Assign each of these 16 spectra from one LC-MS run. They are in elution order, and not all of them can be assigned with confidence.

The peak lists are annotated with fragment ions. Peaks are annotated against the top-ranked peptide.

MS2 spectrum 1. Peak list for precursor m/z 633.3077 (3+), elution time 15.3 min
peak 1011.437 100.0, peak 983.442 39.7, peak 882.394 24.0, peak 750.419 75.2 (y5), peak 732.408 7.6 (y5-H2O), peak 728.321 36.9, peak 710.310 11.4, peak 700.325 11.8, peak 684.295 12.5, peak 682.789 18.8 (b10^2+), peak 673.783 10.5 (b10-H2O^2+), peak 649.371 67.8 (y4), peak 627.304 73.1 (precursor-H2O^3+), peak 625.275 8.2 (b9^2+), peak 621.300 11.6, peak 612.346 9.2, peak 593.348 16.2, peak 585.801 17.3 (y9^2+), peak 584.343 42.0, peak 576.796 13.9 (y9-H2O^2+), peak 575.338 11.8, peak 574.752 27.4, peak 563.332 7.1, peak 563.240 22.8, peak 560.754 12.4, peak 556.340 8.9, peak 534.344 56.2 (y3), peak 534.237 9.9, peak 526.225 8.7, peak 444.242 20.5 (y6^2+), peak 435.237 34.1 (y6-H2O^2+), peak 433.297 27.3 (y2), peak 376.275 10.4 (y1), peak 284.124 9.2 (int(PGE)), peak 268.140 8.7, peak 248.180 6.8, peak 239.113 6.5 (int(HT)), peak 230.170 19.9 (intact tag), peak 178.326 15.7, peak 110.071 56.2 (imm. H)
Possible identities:
#1 (tmt)-EETTPGEHTDTGK(tmt) with a potassium ion in place of a proton (+37.956 Da); the site is not settled - fairly confident
Source protein: CapZ-interacting protein (Rcsd1, Q3UZA1)

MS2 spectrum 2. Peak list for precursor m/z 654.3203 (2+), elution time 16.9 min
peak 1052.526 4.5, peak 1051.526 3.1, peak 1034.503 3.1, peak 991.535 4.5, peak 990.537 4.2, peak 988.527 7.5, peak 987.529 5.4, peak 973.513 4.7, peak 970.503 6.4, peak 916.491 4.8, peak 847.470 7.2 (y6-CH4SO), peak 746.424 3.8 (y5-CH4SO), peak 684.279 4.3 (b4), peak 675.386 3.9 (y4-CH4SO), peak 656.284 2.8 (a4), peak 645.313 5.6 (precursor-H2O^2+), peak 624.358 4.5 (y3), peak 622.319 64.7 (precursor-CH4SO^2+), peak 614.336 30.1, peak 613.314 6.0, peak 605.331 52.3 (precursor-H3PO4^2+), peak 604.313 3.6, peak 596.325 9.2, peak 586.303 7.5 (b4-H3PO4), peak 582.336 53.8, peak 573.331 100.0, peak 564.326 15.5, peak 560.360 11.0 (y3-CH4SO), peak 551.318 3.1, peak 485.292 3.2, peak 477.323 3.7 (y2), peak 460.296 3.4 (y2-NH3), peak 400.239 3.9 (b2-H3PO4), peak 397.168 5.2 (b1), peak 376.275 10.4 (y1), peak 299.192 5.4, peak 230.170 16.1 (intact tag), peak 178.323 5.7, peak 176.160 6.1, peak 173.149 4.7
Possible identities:
#1 (tmt)-S(ph)TADM(ox)TK(tmt) - fairly confident
Matched intensity: 42%; Bonds covered: 4 of 6; Source protein: Cytosol aminopeptidase (Lap3, Q9CPY7); Termini: one end was not made by the enzyme; Order not fixed by the main ion series: T2-D4

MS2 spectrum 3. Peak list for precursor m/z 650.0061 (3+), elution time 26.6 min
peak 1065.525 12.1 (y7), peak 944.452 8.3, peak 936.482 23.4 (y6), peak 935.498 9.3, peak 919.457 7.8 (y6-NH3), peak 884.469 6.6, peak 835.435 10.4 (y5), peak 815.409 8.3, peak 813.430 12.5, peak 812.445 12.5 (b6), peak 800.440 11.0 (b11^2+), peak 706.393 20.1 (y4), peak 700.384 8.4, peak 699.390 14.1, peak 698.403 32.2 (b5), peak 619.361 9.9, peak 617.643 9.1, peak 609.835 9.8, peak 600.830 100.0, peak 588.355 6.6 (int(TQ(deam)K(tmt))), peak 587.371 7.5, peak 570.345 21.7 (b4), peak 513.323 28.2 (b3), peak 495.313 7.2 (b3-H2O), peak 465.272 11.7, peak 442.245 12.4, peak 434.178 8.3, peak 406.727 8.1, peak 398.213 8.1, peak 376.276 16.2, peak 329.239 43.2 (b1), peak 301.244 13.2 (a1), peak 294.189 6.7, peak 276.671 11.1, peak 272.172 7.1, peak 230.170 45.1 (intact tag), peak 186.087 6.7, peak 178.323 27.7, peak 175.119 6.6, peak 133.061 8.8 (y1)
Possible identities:
#1 (tmt)-VPSGQNAETQ(deam)K(tmt)TDN - confident
Matched intensity: 48%; Bonds covered: 11 of 13; Source protein: N-alpha-acetyltransferase 50 (Naa50, Q6PGB6); Order not fixed by the main ion series: P2-S3, T12-D13

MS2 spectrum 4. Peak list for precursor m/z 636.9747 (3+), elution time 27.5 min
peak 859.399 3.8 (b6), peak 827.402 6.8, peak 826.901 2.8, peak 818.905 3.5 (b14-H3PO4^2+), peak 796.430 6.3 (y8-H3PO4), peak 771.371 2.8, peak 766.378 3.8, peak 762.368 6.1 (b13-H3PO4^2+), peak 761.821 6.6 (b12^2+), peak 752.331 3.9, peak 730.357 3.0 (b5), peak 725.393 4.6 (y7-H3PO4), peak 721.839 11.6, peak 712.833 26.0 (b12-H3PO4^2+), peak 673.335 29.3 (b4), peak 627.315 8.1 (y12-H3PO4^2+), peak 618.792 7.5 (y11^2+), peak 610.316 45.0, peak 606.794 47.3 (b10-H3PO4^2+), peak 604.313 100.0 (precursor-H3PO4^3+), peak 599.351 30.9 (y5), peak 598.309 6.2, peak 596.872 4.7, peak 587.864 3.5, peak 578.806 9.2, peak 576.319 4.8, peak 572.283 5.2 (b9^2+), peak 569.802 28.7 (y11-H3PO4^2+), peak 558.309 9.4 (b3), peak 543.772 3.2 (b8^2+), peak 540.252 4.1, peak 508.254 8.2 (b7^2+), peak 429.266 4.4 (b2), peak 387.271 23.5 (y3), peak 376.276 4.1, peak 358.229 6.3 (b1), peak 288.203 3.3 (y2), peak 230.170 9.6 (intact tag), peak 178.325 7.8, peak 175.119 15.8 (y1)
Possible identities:
#1 (tmt)-QAEN(deam)GERAGS(ph)PDVLR - fairly confident
Matched intensity: 77%; Bonds covered: 13 of 14; Order not fixed by the main ion series: P11-D12

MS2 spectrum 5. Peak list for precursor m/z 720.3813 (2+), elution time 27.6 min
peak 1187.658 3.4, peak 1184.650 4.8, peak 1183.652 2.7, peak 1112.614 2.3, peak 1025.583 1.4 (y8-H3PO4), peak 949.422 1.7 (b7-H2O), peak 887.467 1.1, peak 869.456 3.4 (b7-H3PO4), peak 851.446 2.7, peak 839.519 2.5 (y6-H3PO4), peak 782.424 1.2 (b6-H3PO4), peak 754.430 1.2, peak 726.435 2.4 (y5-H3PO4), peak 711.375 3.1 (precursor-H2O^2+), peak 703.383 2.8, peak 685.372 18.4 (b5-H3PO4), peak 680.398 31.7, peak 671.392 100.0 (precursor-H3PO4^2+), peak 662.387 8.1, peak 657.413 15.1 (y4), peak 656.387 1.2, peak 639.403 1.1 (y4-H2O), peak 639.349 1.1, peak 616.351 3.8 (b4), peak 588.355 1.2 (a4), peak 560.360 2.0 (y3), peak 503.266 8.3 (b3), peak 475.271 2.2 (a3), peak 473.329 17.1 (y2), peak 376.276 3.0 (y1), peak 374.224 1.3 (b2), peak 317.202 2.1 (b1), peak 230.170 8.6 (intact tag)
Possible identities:
#1 (tmt)-SGEIS(ph)PSPK(tmt) - confident
Matched intensity: 76%; Bonds covered: 8 of 8; Source protein: Nascent polypeptide-associated complex subunit alpha, muscle-specific form (Naca, P70670); Termini: one end was not made by the enzyme; Order not fixed by the main ion series: none

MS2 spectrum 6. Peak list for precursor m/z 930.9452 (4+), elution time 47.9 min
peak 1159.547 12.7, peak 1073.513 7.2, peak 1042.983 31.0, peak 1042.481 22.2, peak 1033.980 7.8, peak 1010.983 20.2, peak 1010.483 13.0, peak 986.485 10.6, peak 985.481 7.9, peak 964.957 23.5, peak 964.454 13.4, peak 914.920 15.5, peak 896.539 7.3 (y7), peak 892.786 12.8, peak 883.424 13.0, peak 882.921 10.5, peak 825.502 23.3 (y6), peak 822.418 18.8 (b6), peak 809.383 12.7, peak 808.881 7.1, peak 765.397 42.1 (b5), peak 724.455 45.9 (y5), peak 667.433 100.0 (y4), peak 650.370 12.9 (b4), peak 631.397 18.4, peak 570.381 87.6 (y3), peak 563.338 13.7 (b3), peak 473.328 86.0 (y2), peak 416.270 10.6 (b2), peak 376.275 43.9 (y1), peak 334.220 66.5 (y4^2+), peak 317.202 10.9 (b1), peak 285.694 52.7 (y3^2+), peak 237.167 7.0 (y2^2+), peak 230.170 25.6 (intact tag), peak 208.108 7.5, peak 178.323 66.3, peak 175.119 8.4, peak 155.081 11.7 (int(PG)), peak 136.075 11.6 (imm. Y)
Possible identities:
#1 (tmt)-SVFSN(deam)GY(ph)SSPGM(ox)RPDVSSPPSSSSTATGPPPK(tmt) - fairly confident
Matched intensity: 66%; Bonds covered: 13 of 31; Source protein: Glucocorticoid receptor (Nr3c1, P06537); Order not fixed by the main ion series: Y7-T25

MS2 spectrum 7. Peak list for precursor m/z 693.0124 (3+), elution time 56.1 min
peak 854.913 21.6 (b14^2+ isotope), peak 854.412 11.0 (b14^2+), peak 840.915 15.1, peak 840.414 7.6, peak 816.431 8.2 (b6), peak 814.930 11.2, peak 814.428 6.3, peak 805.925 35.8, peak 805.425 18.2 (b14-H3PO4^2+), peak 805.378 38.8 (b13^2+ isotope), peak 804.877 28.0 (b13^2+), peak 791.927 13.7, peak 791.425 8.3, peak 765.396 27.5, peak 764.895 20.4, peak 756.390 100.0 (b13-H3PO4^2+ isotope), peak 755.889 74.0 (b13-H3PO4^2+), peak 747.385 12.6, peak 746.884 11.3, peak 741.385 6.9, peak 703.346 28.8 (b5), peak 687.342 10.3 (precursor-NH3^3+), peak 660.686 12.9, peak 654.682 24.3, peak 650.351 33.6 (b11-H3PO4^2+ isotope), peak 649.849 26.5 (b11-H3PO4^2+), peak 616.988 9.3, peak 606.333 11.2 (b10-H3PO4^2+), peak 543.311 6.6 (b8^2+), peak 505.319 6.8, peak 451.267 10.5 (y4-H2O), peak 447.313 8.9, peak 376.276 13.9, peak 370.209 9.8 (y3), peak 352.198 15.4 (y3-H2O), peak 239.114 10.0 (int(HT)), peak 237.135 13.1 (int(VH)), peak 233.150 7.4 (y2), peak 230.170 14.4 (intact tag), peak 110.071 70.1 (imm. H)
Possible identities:
#1 (tmt)-GEATDLLRGS(ph)SPDVHTL - tentative
#2 (tmt)-GEATDLLRGSS(ph)PDVHTL - tentative
Source protein: Caveolae-associated protein 1 (Cavin1, O54724)

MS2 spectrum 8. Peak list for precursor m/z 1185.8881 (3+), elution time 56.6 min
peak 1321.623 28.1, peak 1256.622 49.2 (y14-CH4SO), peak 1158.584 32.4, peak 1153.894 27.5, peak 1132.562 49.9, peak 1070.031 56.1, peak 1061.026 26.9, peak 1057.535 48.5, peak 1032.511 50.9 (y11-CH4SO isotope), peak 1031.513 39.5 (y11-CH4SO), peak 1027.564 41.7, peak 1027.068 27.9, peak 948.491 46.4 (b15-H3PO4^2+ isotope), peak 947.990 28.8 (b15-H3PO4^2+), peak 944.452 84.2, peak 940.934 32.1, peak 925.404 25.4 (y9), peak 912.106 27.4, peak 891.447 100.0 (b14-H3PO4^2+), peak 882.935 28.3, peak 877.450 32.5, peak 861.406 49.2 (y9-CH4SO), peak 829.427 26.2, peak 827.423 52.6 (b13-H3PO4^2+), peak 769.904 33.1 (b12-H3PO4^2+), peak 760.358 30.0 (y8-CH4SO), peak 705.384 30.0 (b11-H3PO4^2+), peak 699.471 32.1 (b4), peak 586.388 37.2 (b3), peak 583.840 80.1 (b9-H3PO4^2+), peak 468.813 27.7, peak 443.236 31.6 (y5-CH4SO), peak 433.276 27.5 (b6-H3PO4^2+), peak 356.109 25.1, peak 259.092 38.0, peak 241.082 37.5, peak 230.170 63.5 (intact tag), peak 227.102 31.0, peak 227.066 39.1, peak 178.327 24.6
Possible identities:
#1 (tmt)-VTRLPS(ph)VSDENEN(deam)QLAGDGPAGLTTSEGAM(ox)GR - leaning
#2 (tmt)-VTRLPS(ph)VSDENENQ(deam)LAGDGPAGLTTSEGAM(ox)GR - doubtful
Source protein: Consortin (Cnst, Q8CBC4)

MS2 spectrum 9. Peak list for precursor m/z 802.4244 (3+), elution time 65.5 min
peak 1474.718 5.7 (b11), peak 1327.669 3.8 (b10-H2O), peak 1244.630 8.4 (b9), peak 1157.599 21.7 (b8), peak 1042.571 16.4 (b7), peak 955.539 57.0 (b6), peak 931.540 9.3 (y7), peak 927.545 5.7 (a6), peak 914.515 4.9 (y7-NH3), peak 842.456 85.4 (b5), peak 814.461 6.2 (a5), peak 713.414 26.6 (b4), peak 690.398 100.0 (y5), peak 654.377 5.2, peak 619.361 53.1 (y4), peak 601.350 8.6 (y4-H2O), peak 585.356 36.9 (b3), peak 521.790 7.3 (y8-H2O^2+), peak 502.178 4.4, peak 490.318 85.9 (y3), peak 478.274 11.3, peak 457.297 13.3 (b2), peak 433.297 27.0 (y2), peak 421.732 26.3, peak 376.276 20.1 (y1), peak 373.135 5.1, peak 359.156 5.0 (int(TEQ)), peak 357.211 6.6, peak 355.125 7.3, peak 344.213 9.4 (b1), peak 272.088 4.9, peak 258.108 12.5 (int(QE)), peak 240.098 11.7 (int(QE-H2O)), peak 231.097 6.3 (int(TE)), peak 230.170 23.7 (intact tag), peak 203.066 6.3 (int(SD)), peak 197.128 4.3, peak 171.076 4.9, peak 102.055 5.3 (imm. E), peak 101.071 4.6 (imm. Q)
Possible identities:
#1 (tmt)-NLQQEISDSTEQIAEGGK(tmt) - leaning

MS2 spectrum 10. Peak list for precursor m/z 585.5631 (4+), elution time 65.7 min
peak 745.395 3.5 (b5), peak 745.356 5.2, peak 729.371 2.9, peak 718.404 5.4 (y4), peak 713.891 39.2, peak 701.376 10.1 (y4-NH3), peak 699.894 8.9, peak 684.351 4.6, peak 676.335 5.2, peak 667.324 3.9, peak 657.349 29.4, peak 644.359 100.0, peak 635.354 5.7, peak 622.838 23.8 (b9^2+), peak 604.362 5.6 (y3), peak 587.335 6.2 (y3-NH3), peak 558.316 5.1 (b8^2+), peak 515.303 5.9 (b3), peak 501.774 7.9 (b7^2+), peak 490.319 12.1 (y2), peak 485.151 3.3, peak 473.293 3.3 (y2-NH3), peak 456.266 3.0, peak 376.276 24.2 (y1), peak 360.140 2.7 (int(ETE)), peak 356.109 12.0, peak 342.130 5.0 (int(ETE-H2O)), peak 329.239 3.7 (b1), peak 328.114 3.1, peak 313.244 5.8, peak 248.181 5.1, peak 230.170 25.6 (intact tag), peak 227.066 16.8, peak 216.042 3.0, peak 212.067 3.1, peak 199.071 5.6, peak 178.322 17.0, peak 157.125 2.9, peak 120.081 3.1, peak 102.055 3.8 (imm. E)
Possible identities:
#1 (tmt)-VGETETRLEC(mmts)LLNNNK(tmt) picked at isotope +2 - confident
Matched intensity: 35%; Bonds covered: 10 of 15; Source protein: DDB1- and CUL4-associated factor 7 (Dcaf7, P61963); Order not fixed by the main ion series: G2-E3, T4-E5, T6-R7, C10-L12

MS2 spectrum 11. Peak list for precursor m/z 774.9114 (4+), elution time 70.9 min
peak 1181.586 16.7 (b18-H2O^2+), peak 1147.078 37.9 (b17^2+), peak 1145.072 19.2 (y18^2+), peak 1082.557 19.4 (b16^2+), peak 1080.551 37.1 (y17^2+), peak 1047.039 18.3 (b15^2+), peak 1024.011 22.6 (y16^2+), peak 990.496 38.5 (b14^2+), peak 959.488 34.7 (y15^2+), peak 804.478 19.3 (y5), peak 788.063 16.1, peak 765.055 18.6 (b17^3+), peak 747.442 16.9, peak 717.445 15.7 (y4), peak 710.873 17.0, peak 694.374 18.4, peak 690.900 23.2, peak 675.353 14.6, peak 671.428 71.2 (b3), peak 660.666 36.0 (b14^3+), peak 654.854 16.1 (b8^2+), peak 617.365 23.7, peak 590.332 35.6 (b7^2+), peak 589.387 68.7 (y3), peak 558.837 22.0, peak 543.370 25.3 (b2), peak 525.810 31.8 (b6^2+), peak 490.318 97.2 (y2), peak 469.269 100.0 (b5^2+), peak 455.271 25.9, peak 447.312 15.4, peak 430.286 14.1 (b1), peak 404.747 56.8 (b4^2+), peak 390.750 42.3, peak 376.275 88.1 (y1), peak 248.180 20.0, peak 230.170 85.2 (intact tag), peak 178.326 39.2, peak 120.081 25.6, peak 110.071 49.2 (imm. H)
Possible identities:
#1 (tmt)-K(lac)IQHELEEAEERADIAESQVNK(tmt) - doubtful
#2 (tmt)-K(lac)LQHELEEAEERADIAESQVNK(tmt) - doubtful

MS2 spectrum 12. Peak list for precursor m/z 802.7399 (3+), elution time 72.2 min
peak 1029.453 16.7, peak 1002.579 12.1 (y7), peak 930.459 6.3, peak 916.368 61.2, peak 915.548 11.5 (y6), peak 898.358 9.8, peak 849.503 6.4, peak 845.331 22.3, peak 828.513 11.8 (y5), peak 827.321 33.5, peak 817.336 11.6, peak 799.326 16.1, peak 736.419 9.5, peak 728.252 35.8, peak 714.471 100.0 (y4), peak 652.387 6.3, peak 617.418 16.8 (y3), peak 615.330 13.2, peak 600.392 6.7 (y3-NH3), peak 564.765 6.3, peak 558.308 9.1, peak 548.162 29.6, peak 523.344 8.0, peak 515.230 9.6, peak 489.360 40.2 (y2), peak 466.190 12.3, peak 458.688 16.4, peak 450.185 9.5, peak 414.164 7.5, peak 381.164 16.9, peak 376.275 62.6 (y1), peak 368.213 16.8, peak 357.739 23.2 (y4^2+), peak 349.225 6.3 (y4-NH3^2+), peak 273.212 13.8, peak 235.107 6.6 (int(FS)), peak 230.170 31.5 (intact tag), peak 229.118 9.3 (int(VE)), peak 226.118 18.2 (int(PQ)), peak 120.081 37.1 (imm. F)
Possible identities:
#1 (tmt)-C(mmts)SPT(ph)VALVEFSSNPQLK(tmt) picked at isotope +2 - leaning
#2 (tmt)-C(mmts)S(ph)PTVALVEFSSNPQLK(tmt) picked at isotope +2 - doubtful
Source protein: LIM and calponin homology domains-containing protein 1 (Limch1, Q3UH68)

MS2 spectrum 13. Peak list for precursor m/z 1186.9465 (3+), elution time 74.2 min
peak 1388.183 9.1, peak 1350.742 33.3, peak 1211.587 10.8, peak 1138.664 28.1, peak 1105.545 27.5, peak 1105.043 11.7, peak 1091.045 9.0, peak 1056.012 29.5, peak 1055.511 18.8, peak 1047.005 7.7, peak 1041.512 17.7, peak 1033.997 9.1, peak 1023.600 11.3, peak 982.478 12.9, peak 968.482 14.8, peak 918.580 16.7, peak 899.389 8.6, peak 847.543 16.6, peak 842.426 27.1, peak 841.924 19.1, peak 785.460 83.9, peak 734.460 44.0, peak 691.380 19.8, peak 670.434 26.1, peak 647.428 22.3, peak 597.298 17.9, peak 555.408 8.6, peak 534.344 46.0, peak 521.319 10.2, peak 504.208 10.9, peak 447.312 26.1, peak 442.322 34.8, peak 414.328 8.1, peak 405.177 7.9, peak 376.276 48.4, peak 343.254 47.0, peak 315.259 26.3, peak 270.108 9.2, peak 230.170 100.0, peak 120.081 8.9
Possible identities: unassigned

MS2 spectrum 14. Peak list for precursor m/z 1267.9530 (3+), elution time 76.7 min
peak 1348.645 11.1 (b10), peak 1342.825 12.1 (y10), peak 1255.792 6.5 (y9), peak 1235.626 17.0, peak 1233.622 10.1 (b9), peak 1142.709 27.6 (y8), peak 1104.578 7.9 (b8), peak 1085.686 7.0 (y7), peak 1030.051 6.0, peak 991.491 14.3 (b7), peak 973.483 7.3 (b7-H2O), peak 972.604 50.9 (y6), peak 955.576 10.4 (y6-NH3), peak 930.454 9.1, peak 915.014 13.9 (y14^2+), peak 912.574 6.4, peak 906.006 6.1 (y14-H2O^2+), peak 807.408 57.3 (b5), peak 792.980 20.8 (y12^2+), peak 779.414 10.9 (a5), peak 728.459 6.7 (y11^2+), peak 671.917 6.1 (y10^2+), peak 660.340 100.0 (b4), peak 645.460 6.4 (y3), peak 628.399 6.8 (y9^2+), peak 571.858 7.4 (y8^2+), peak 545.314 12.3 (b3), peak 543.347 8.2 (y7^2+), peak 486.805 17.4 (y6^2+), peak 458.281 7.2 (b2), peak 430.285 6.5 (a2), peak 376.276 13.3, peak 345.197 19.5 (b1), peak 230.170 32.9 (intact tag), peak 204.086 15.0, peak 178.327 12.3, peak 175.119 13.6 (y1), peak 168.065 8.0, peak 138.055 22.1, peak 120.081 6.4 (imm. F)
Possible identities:
#1 (tmt)-DLSDFPSLEN(deam)GT(ph)GTNDEDELSLGLPTELK(tmt)R - leaning
#2 (tmt)-DLSDFPSLENGT(ph)GTNDEDELSLGLPTELK(tmt)R picked at isotope +1 - doubtful
#3 (tmt)-DLSDFPSLENGTGT(ph)NDEDELSLGLPTELK(tmt)R picked at isotope +1 - doubtful
Source protein: Reticulophagy regulator 1 (Retreg1, Q8VE91)

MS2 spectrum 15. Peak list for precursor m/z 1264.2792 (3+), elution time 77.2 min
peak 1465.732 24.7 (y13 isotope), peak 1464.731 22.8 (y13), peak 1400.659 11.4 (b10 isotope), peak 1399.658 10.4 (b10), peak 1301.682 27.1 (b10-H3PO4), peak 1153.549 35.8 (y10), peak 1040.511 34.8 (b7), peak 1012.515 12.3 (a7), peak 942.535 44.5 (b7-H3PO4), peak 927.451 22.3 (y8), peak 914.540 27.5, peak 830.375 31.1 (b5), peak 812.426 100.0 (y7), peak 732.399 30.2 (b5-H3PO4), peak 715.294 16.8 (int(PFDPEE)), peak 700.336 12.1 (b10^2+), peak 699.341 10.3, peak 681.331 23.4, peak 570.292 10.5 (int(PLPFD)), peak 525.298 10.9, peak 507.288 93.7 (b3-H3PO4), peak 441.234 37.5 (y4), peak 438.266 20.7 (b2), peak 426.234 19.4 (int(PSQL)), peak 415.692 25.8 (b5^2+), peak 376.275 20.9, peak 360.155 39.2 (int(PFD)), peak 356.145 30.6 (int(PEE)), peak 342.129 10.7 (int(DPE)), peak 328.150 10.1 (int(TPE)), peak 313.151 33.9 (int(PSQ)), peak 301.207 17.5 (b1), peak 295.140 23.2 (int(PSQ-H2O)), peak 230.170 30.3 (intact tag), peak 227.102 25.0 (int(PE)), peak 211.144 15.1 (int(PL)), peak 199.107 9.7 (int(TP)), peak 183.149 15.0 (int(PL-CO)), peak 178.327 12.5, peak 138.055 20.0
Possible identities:
#1 (tmt)-AHS(ph)PQPLPFDPEEPSQLFPLTPEN(deam)SRQPPDL - fairly confident
Matched intensity: 88%; Bonds covered: 10 of 30; Source protein: Connector enhancer of kinase suppressor of Ras 1 (Cnksr1, A2A9K7); Order not fixed by the main ion series: S3-Q5, P6-L7, P8-D10, P11-F18, P19-T21, P22-E23, S25-Q27, P28-L31

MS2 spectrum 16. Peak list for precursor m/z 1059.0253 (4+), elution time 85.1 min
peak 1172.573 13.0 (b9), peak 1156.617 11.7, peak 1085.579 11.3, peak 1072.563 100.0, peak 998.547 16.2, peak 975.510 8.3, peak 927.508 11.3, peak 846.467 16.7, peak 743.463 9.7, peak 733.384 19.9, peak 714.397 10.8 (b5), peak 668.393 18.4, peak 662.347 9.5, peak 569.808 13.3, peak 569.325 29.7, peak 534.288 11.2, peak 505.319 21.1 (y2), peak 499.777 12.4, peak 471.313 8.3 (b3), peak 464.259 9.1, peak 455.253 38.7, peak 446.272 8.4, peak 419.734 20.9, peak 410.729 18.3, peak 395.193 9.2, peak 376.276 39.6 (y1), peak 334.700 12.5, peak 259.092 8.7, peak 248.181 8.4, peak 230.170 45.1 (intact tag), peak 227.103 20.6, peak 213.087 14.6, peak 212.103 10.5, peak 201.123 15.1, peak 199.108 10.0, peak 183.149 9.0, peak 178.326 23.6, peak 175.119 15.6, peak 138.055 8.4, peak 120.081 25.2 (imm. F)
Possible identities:
#1 (tmt)-AVAQDNTENPDLS(ph)IIWIDPDDFPLLVPY(ph)WEK(tmt) picked at isotope +1 - tentative

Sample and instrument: Organism of origin: Mus musculus. The study asks how the natural compound Corylin delays aging in mice, using proteome, phosphoproteome and lysine acetylome profiling of quadriceps, kidney and liver from male and female mice. Young, aged, and aged Corylin-treated mice are compared, with samples multiplexed by TMT 10-plex labeling alongside a pooled reference channel. These runs are the phosphoproteome part. Protein digestion was performed with trypsin. Mass spectrometer: Orbitrap Fusion Lumos.